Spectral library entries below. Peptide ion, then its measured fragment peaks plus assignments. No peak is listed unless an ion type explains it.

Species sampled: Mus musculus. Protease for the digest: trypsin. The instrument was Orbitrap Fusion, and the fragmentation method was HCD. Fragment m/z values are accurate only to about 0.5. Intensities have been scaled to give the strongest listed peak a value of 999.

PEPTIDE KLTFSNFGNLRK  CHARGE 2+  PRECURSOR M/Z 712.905
129.12 999 y1-H2O
242.18 214 b2
587.38 191 y5
592.32 262 y10++
640.09 363 b11++ or y11-H2O++
648.81 496 y11++
704.19 931 parent-H2O++
734.49 158 y6
848.57 262 y7
935.54 459 y8
936.59 239 y8 isotope
1082.62 372 y9
1083.56 255 y9 isotope
1183.65 830 y10
1184.65 530 y10 isotope
1296.76 254 y11
1297.74 260 y11 isotope
Conf.: high, 99%